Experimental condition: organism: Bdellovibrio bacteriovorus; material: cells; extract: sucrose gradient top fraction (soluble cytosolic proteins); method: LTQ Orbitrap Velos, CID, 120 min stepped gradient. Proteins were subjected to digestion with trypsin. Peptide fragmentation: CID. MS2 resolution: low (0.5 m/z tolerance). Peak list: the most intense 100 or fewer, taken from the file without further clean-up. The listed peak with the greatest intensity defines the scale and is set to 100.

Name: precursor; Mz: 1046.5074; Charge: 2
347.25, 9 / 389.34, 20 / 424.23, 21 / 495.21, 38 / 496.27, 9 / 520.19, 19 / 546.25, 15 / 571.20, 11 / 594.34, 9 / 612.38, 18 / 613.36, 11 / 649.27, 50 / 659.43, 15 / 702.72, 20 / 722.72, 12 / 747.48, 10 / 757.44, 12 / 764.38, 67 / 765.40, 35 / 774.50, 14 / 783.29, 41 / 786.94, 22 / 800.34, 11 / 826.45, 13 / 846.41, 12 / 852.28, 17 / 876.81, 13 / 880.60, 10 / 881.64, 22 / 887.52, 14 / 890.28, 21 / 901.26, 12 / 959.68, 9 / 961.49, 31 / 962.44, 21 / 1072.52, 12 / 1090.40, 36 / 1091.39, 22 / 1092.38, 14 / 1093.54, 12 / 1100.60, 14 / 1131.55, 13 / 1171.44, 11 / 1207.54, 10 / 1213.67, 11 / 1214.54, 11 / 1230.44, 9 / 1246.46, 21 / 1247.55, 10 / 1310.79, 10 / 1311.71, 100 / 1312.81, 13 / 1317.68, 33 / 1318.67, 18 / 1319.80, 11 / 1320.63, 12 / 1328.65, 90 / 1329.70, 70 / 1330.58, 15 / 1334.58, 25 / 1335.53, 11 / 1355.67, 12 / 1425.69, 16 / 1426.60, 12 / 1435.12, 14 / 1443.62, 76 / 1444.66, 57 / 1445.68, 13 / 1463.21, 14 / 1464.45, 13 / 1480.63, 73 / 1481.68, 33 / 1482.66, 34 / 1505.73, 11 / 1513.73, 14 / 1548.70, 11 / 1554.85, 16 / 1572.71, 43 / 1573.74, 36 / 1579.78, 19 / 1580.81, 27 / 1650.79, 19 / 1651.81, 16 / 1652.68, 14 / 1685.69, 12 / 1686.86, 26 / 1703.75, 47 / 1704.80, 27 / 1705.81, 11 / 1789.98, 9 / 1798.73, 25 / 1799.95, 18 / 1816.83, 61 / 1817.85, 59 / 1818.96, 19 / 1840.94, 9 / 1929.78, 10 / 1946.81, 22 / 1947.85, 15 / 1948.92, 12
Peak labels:
y3	389.34
y4	520.19
y5	649.27
y6	764.38
y9	1090.40
y10	1246.46
y11	1317.68
y11++	659.43
y12	1480.63
y13	1579.78
y14	1650.79
b6	612.38
b8	846.41
b11	1213.67
b12	1328.65
b13	1443.62
b14	1572.71
b15	1703.75
b16	1816.83
b4-H2O	424.23
b5-H2O	495.21
b6-H2O	594.34
b7-H2O	757.44
b13-H2O	1425.69
b15-H2O	1685.69
b16-H2O	1798.73
a7	747.48
y6 isotope	765.40
y9 isotope	1091.39
y10 isotope	1247.55
y11 isotope	1318.67
b12 isotope	1329.70
b13 isotope	1444.66
y12 isotope	1481.68
b14 isotope	1573.74
y14 isotope	1651.81
b15 isotope	1704.80
b16 isotope	1817.85
Possible sequences:
* EALQAVYARPNDDEMIEK | very strong
PTMs: none
Chemical formula: C89H142N24O32S
Monoisotopic mass: 2090.9943 Da
Explained intensity: 55%
Bond coverage: 12 of 17
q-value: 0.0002
Species: Bdellovibrio bacteriovorus
Neutral mass: 2091.000 Da
Residues whose order the peaks leave open: E1-Q4, P10-N11, E17-K18